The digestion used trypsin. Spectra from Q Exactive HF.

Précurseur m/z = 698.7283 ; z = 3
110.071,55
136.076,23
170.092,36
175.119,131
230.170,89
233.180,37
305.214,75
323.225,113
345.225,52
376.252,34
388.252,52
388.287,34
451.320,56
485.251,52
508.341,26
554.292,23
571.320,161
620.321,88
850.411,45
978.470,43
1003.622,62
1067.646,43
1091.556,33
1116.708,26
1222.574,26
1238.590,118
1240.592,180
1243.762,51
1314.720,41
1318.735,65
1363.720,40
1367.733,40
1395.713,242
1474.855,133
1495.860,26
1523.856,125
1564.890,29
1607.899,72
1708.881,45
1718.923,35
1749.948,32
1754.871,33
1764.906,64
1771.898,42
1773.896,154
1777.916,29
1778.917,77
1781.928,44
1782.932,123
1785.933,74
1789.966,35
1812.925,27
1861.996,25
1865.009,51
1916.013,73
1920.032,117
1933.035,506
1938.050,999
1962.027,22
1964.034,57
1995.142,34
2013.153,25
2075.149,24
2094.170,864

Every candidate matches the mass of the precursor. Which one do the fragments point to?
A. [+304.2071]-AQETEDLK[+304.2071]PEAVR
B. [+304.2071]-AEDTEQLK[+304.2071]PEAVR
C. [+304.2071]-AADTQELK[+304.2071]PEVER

Candidate B: [+304.2071]-AEDTEQLK[+304.2071]PEAVR.

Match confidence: 0.99
Fragment ions:
175.119,y(1)
345.225,y(3)
571.320,y(5)
1003.622,y(6)
1116.708,y(7)
1474.855,y(10)
1718.923,y(12)
376.252,b(1)
620.321,b(3)
850.411,b(5)
978.470,b(6)
1091.556,b(7)
1523.856,b(8)
1749.948,b(10)
554.292,y(5)-NH3
1495.860,a(8)
2094.170,precursor
305.214,tag ion